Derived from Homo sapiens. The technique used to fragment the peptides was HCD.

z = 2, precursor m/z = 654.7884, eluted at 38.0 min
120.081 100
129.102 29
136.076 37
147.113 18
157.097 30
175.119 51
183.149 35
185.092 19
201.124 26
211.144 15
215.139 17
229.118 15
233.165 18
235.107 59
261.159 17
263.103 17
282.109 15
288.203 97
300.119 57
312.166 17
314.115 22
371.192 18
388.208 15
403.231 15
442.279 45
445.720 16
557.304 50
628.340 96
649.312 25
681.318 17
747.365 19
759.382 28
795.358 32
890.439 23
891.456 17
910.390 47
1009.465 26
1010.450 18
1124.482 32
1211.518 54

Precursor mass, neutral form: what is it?
1307.562 Da, i.e. (m/z − 1.00728) × 2.

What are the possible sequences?
PSDVDNYDDIR
Reliability: high, 99%
Alternative assignments: none

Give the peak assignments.
y1 at 175.119, y2 at 288.203, y3 at 403.231, y5 at 681.318, y6 at 795.358, y7 at 910.390, y8 at 1009.465, y9 at 1124.482, y10 at 1211.518, b2 at 185.092, b3 at 300.119, b3-H2O at 282.109, a2 at 157.097, int DI-CO at 201.124, int DI at 229.118, immonium Y at 136.076

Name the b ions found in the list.
b2 and b3.